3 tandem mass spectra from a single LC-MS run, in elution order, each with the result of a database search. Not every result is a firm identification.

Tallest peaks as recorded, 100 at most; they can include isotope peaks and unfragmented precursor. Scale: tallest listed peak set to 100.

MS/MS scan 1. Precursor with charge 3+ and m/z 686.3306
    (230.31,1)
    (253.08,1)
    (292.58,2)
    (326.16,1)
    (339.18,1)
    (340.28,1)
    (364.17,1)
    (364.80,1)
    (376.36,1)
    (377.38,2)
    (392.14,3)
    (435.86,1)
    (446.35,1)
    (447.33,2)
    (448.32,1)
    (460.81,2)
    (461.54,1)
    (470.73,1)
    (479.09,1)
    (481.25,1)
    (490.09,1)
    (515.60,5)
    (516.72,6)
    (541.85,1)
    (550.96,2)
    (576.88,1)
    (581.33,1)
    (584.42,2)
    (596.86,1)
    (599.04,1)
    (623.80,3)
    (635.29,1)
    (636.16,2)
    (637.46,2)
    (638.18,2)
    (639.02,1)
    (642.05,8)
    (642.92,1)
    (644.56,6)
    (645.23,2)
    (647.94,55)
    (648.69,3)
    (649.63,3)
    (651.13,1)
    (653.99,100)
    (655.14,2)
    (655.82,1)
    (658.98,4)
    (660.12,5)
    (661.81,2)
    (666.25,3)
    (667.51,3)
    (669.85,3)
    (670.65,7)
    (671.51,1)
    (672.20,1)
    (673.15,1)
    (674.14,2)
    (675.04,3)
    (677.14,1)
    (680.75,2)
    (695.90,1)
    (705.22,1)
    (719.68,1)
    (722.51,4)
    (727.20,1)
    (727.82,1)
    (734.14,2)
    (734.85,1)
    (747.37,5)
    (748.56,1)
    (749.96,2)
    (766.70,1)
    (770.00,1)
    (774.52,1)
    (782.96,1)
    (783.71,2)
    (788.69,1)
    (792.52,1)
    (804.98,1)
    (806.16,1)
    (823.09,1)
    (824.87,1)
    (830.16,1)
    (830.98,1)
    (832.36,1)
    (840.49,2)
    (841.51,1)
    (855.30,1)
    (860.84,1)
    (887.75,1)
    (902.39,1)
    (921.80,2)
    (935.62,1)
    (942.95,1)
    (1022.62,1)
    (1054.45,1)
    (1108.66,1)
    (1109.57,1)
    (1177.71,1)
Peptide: [+229.1629]-FYYSSGSSS[+79.9663]PTHAK[+229.1629] (30%); [+229.1629]-FYYSSGS[+79.9663]SSPTHAK[+229.1629] (15%); [+229.1629]-FYYS[+79.9663]SGSSSPTHAK[+229.1629] (15%); [+229.1629]-FYYSS[+79.9663]GSSSPTHAK[+229.1629] (10%); something else (30%)
Measured neutral mass: 2055.970 Da
Peak labels under the best match: 447.33 is y2; 448.32 is y2 iso1; 653.99 is p-H3PO4 3+; 667.51 is y4-H2O

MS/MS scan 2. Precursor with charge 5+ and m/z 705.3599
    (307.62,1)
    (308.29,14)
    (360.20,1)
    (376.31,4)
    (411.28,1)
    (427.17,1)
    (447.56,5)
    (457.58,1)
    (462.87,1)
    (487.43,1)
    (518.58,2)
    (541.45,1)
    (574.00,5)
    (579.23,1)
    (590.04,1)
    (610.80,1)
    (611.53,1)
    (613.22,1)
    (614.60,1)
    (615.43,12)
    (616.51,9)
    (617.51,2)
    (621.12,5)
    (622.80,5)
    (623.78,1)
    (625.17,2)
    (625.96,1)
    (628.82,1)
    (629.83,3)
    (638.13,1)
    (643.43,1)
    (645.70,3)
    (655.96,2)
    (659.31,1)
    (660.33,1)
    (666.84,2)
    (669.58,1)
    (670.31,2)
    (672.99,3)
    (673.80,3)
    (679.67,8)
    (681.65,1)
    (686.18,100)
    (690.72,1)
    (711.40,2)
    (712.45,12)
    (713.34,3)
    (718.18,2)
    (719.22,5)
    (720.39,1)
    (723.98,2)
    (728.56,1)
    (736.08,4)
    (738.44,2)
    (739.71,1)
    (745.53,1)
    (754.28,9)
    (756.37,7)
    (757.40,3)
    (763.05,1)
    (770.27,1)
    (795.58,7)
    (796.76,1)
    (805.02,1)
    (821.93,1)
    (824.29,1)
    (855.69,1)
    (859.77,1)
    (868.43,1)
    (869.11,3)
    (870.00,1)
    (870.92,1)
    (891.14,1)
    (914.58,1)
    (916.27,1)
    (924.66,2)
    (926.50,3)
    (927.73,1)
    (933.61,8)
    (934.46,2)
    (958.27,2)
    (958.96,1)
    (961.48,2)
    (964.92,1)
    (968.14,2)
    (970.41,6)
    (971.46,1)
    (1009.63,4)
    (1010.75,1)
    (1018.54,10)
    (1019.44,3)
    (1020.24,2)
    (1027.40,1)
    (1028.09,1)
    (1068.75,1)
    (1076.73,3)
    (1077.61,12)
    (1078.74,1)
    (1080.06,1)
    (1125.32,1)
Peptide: [+229.1629]-SAT[+79.9663]PATDGRATPATEESTVPATQSSALPAAK[+229.1629] (35%); [+229.1629]-SATPATDGRAT[+79.9663]PATEESTVPATQSSALPAAK[+229.1629] (30%); [+229.1629]-SATPAT[+79.9663]DGRATPATEESTVPATQSSALPAAK[+229.1629] (10%); [+229.1629]-S[+79.9663]ATPATDGRATPATEESTVPATQSSALPAAK[+229.1629] (10%); something else (15%)
Measured neutral mass: 3521.763 Da
Peak labels under the best match: 308.29 is y4 2+; 376.31 is y1; 615.43 is y4; 621.12 is b11-H3PO4 2+; 686.18 is p-H3PO4 5+; 754.28 is b13 2+; 869.11 is b15 2+; 933.61 is b16 2+; 1018.54 is b18-H2O 2+; 1076.73 is b20-H3PO4 2+

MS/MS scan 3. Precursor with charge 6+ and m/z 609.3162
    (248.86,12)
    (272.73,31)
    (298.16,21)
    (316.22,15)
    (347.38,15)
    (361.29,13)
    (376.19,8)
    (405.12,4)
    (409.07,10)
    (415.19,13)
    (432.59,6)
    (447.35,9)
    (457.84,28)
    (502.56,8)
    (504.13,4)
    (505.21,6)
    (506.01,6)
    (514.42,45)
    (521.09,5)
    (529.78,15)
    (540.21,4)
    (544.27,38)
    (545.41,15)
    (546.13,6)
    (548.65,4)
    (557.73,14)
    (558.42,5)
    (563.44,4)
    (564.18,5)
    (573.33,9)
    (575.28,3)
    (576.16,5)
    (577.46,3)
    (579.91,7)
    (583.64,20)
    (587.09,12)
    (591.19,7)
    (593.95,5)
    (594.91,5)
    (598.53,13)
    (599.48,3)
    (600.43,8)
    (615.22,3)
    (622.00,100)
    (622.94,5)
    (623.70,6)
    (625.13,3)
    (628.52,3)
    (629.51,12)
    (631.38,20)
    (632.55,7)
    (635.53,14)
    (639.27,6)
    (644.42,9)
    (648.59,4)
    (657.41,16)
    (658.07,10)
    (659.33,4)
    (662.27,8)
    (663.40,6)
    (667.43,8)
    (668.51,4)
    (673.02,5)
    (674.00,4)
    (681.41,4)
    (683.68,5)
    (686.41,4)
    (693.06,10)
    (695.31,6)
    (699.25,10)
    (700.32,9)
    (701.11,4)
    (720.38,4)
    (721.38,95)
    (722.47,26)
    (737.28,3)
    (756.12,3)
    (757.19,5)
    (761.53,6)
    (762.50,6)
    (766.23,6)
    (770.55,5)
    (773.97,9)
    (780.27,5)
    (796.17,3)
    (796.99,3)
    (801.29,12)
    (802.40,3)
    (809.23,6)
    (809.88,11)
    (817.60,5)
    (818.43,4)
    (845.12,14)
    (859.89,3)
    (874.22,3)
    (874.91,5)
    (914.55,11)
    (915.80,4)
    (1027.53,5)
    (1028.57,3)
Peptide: [+229.1629]-GAS[+79.9663]PVPESSLTADLLSVDAFAAPSPASTASPAK[+229.1629] (50%); [+229.1629]-GASPVPESSLTADLLS[+79.9663]VDAFAAPSPASTASPAK[+229.1629] (20%); [+229.1629]-GASPVPES[+79.9663]SLTADLLSVDAFAAPSPASTASPAK[+229.1629] (5%); [+229.1629]-GASPVPESS[+79.9663]LTADLLSVDAFAAPSPASTASPAK[+229.1629] (5%); something else (20%)
Measured neutral mass: 3649.854 Da
Peak labels under the best match: 272.73 is y3 2+; 316.22 is y4 2+; 376.19 is y1; 447.35 is y2; 529.78 is y9 2+; 544.27 is y3; 545.41 is y3 iso1; 573.33 is y10 2+; 622.00 is y11 2+ or b4; 631.38 is y4; 632.55 is y4 iso1; 657.41 is y12 2+; 693.06 is y13 2+; 720.38 is b6-H3PO4; 721.38 is b5; 722.47 is b5 iso1

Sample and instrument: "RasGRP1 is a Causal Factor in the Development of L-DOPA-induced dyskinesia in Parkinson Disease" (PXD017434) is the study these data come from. The sample was prepared from Mus musculus. Sample conditions: material: striatum; treatment: L-DOPA; extract: phosphopeptide enrichment (Fe-NTA). Digested with trypsin. Note that the data were acquired on Orbitrap Fusion with CID fragmentation. MS2 resolution: low (0.5 m/z tolerance).